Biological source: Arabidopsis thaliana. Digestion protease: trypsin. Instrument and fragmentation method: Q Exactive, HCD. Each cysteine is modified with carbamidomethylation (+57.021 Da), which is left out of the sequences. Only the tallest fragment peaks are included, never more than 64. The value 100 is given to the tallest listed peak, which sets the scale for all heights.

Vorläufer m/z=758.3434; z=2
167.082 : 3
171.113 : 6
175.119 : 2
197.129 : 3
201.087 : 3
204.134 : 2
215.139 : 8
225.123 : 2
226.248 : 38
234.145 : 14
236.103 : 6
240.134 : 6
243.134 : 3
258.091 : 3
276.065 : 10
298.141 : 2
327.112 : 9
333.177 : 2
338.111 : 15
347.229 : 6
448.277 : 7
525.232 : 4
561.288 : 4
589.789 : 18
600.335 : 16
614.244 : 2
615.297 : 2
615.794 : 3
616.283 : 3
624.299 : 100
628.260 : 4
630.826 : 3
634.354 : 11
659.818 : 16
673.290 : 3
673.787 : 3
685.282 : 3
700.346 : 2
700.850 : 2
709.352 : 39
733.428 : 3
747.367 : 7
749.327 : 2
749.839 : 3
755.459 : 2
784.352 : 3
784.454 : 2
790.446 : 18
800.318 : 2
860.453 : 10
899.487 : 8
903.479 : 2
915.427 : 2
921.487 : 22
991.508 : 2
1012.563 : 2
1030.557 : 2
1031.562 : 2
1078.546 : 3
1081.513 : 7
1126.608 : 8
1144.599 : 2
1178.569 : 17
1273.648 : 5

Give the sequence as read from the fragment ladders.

The precursor at m/z 758.3434 with charge 2+ has a neutral mass of 1514.672 Da.

Series: y; read from: C-terminus; start: water plus a proton (19.018):
y2 234.145: +215.127 = maybe K + S; order not shown
y3 347.229: +113.084 = L/I
y4 448.277: +101.048 = T
y5 634.354: +186.077 = W
y6 733.428: +99.074 = V
y7 790.446: +57.018 = G
y8 921.487: +131.041 = M
y9 1081.513: +160.026 = C(+57.02)
y10 1178.569: +97.056 = P
Going from the last y ion to the whole peptide (MH+): 337.11 = an unread stretch

With a proton (1.007) as the starting point, the b ladder from the N-terminus reads:
b2 171.113: +170.106 = maybe A + V, or G + L/I; order not shown
b3 338.111: +166.998 = S(+79.97)

These singly charged ions give only part of the sequence: (170.106 Da)S(+79.97)PCMGVWTL(215.127 Da). Leu and Ile weigh the same, so both are written L.

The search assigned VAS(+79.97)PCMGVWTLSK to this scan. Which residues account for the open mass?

170.106: VA, 170.106 by calculation
215.127: SK, 215.127 by calculation
Calculated mass 1514.666 Da; observed 1514.672 Da.

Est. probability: 0.99
Fragment matches: b2 (171.113); int TL-H2O (197.129); int TL (215.139); y2 (234.145); b3-H3PO4 (240.134); int PC (258.091); b3 (338.111); y3 (347.229); y4 (448.277); y10^2 (589.789); y11-H3PO4^2 (624.299); b6-H3PO4 (628.260); y5 (634.354); y12-H3PO4^2 (659.818); y11^2 (673.290); y11^2+i (673.787); b7-H3PO4 (685.282); precursor-H3PO4^2 (709.352); y6 (733.428); b8-H3PO4 (784.352); y7 (790.446); y8-H2O (903.479); y8 (921.487); y9 (1081.513); y10 (1178.569)
Apparently also in the isolation window: DCINLDAIPNIEK (2+, m/z 757.88): b2 (276.065); y5 (600.335); y7 (784.454); y8 (899.487); b8 (915.427); y9 (1012.563); y10 (1126.608)